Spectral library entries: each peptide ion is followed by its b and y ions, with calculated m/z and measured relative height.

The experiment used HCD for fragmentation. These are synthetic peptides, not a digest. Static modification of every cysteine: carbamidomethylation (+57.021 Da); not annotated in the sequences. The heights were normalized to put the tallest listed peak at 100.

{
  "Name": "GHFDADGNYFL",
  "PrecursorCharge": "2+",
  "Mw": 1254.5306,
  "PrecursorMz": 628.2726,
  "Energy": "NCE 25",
  "peak_mz": [1124.443,977.375,814.311,799.362,700.269,643.247,562.725,528.220,489.191,457.183,442.234,407.659,350.638,342.156,279.170,195.088,132.102],
  "intensity": [11,100,55,1,4,6,2,2,17,2,1,5,1,1,40,2,9],
  "annotation": ["b_10","b_9","b_8","y_7","b_7","b_6","b_10²⁺","b_5","b_9²⁺","b_4","y_3","b_8²⁺","b_7²⁺","b_3","y_2","b_2","y_1"]
}

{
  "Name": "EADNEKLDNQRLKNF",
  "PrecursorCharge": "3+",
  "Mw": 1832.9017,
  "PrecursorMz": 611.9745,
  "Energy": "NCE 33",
  "peak_mz": [1147.622,1034.538,919.511,915.405,852.937,834.919,817.418,805.468,800.378,777.897,759.905,702.883,638.362,574.315,559.199,517.773,460.259,430.157,408.224,316.114,280.129,201.087,166.086],
  "intensity": [62,54,29,16,54,18,74,45,24,84,62,37,96,100,22,15,23,26,26,26,61,18,72],
  "annotation": ["y_9","y_8","y_7","b_8","y_14²⁺","b_14²⁺","y_13²⁺","y_6","b_7","b_13²⁺","y_12²⁺","y_11²⁺","y_10²⁺","y_9²⁺","b_5","y_8²⁺","y_7²⁺","b_4","y_3","b_3","y_2","b_2","y_1"]
}

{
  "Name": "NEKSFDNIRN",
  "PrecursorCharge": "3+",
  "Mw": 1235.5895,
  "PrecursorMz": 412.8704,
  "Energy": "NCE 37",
  "peak_mz": [865.416,778.384,631.316,516.289,402.246,289.162,230.114,133.061],
  "intensity": [29,8,27,59,78,100,5,18],
  "annotation": ["y_7","y_6","y_5","y_4","y_3","y_2","b_4²⁺","y_1"]
}

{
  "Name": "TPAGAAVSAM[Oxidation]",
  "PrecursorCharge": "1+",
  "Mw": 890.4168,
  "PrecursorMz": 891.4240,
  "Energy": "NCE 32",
  "peak_mz": [790.376,726.378,655.341,622.286,568.309,565.265,494.228,469.241,423.191,398.203,327.166,324.122,270.145,237.090,199.108,166.053],
  "intensity": [3,5,8,2,35,1,5,100,11,47,19,27,12,20,11,28],
  "annotation": ["y_9","b_9","b_8","y_7","b_7","y_6","y_5","b_6","y_4","b_5","b_4","y_3","b_3","y_2","b_2","y_1"]
}

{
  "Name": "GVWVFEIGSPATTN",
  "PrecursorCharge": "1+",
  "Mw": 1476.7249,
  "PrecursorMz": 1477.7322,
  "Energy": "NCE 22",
  "peak_mz": [1345.679,1321.642,1244.631,1143.583,1135.563,1072.546,1036.495,975.493,889.426,888.461,831.440,760.384,718.356,647.299,590.278,589.313,503.246,442.245,343.176],
  "intensity": [19,7,21,22,4,2,19,100,17,22,67,33,27,31,22,4,58,6,2],
  "annotation": ["b_13","y_12","b_12","b_11","y_11","b_10","y_10","b_9","y_9","b_8","b_7","y_8","b_6","y_7","y_6","b_5","y_5","b_4","b_3"]
}

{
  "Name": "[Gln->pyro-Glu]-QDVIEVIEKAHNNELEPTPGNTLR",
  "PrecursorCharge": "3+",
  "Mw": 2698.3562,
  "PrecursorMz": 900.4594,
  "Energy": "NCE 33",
  "peak_mz": [1662.819,1591.782,1454.723,1340.680,1245.647,1226.638,1187.622,1131.080,1108.589,1097.595,1066.558,1017.024,984.511,960.482,909.456,895.961,858.434,855.468,831.913,801.892,796.395,780.414,758.416,680.349,667.330,657.368,623.327,568.261,560.315,503.294,439.219,428.238,389.251,379.711,329.188,326.135,288.203,227.066,175.119],
  "intensity": [2,3,6,5,1,4,1,6,3,13,7,9,22,6,2,5,2,100,2,5,6,3,6,3,12,42,3,38,4,2,60,4,3,2,14,16,3,1,12],
  "annotation": ["y_15","y_14","y_13","y_12","b_11","y_11","y_21²⁺","y_20²⁺","b_10","y_10","y_19²⁺","y_18²⁺","y_9","y_17²⁺","b_8","y_16²⁺","b_15²⁺","y_8","y_15²⁺","b_14²⁺","y_14²⁺","b_7","y_7","b_12²⁺","b_6","y_6","b_11²⁺","b_5","y_5","y_4","b_4","y_8²⁺","y_3","y_7²⁺","y_6²⁺","b_3","y_2","b_2","y_1"]
}

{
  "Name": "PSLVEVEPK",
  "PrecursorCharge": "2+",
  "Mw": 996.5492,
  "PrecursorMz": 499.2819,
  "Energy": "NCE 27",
  "peak_mz": [900.504,813.472,754.398,700.388,625.356,601.319,526.287,472.277,397.245,373.208,298.176,244.166,185.092,147.113],
  "intensity": [100,78,23,67,8,46,16,21,18,5,29,84,53,22],
  "annotation": ["y_8","y_7","b_7","y_6","b_6","y_5","b_5","y_4","b_4","y_3","b_3","y_2","b_2","y_1"]
}

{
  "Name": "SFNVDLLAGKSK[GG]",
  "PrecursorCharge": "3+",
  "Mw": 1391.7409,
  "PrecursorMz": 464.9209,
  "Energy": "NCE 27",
  "peak_mz": [945.536,830.509,789.414,717.425,676.330,604.341,579.828,563.246,533.304,476.283,359.216,349.151,302.674,261.156,235.108],
  "intensity": [15,6,5,19,29,100,4,14,52,8,4,6,10,8,15],
  "annotation": ["y_8","y_7","b_7","y_6","b_6","y_5","y_10²⁺","b_5","y_4","y_3","y_6²⁺","b_3","y_5²⁺","y_1","b_2"]
}

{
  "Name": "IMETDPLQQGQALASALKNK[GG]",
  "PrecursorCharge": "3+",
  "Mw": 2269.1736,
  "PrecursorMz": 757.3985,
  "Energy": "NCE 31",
  "peak_mz": [1470.802,1342.744,1312.620,1241.583,1214.685,1157.664,1113.525,1079.052,1056.503,1029.605,1013.532,1005.520,958.568,949.010,948.498,928.444,898.487,845.484,840.973,800.386,792.447,774.447,735.905,687.415,687.302,616.378,590.249,503.294,475.222,423.246,387.727,375.199,374.174,261.156,245.132],
  "intensity": [4,11,14,5,24,6,4,3,8,32,6,7,37,6,3,20,10,100,56,17,4,83,5,29,10,42,37,54,6,4,3,45,22,22,60],
  "annotation": ["y_13","y_12","b_12","b_11","y_11","y_10","b_10","y_19²⁺","b_9","y_9","y_18²⁺","b_19²⁺","y_8","y_17²⁺","b_18²⁺","b_8","y_16²⁺","y_7","y_15²⁺","b_7","y_14²⁺","y_6","y_13²⁺","y_5","b_6","y_4","b_5","y_3","b_4","y_7²⁺","y_6²⁺","y_2","b_3","y_1","b_2"]
}